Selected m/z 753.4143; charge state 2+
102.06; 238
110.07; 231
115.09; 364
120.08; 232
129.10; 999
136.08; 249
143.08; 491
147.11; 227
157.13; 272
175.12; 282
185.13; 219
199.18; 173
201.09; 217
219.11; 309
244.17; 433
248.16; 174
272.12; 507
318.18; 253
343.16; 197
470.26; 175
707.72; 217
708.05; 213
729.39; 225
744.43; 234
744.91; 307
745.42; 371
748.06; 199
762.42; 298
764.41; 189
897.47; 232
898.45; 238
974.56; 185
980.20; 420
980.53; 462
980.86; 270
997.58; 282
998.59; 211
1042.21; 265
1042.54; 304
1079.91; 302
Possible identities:
1) FAVYKNLEAPEPK [0.90]
Mods: none
Formula: C71H108N16O20
Theoretical neutral mass: 1504.7926 Da
Precursor error: +14.2 ppm
Protein match: Pyruvate:ferredoxin oxidoreductase (DEACI_1060, A0A8S0XVN2)
Protein positions: 375-387
Organism: Acididesulfobacillus acetoxydans
Stretches of unproven order: F1-A2, Y4-K5, N6-A9, P10-E11
Peak labels: 102.06 imm(E); 120.08 imm(F); 129.10 y1-H2O; 136.08 imm(Y); 147.11 y1; 219.11 b2; 244.17 y2; 318.18 b3; 470.26 y4; 897.47 y8

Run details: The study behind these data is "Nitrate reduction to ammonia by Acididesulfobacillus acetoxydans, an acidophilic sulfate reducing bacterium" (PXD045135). The sample analysed here came from Acididesulfobacillus acetoxydans. The sample: strain: DSM 29876; material: cells; medium: anoxic basal medium with glycerol and yeast extract; time: mid-exponential phase; treatment: sulfate as electron acceptor (20 mM sulfate). The peptides result from digestion with trypsin. The mass spectrometer used was Orbitrap Exploris 480, with HCD as the fragmentation method.